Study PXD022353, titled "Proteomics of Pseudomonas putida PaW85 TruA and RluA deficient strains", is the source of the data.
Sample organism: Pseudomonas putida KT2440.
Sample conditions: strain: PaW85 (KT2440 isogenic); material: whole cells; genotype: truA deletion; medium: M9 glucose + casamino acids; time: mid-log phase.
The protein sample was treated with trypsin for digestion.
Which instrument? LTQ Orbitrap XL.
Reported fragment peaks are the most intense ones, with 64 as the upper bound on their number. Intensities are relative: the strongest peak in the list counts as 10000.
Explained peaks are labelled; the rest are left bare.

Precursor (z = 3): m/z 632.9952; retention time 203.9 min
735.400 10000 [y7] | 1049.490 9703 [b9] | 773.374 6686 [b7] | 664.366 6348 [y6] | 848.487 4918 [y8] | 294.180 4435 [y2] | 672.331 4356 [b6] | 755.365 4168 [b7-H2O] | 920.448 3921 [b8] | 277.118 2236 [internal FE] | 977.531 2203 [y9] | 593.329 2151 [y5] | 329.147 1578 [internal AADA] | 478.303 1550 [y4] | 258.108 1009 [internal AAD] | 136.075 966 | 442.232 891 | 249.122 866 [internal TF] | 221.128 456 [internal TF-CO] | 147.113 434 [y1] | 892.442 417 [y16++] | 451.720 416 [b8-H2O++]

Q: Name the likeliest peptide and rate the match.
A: LRDTGETFELAADAIFK, 99%

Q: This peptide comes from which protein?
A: dihydrouracil dehydrogenase (NAD(+)) (pydX, Q88FQ1), residues 361 to 377.

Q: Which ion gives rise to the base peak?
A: m/z 735.400 is identified as y7, representing the last 7 residues (AADAIFK), charge 1+.

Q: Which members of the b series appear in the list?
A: b6, b7, b8 and b9.

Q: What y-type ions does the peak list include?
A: y1, y2, y4, y5, y6, y7, y8, y9 and y16.